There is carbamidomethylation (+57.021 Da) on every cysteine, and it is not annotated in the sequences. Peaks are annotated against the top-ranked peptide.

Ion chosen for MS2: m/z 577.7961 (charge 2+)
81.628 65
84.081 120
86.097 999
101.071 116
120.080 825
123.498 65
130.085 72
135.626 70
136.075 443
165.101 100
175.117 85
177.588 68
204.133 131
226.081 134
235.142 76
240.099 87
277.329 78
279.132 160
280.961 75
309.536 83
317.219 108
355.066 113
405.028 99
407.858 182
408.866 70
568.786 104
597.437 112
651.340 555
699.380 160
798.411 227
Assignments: 86.097 -> Imm-L/I; 120.080 -> Imm-F; 651.340 -> y6; 136.075 -> Imm-Y; 798.411 -> y7; 226.081 -> b2-H2O; 204.133 -> y2; 84.081 -> Imm-K-NH3; 101.071 -> a1; 317.219 -> y3; 568.786 -> precursor-H2O++; 130.085 -> y1-NH3
Candidate: QDIFGYNIGK
Estimated probability: 90%
Formula: C53H79N13O16
Precursor mass error: +0.8 ppm
Cleavages seen: 4 of 9
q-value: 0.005

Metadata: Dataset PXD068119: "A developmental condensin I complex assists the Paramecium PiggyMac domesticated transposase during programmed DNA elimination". In terms of species, the sample is from Paramecium tetraurelia. The digestion used trypsin. The instrument used was timsTOF Pro 2.